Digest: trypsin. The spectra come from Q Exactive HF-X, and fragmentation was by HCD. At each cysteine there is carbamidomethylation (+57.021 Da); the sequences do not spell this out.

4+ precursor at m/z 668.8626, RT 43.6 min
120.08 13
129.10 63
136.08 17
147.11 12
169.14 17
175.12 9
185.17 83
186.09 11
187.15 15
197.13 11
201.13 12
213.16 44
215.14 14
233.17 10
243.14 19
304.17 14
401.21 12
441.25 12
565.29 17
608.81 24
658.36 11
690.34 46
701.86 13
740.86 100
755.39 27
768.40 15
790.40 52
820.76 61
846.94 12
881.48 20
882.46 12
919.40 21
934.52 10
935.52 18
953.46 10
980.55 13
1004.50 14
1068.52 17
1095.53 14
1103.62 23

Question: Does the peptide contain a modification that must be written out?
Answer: No, none.

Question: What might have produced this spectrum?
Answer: IVPVKQDEALVTYSPNISREEER
Match confidence: very strong

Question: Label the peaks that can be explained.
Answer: 740.86 y12++ | 185.17 a2 | 820.76 y21+++ | 790.40 y13++ | 690.34 y11++ | 213.16 b2 | 755.39 y19+++ | 608.81 y10++ | 565.29 y9++ | 136.08 immonium Y | 1068.52 y18++ | 169.14 internal-VP-CO | 304.17 y2 | 1004.50 y17++ | 980.55 b9 | 846.94 y14++ | 882.46 y15++ | 201.13 internal-VT | 197.13 internal-VP | 934.52 b17++ | 175.12 y1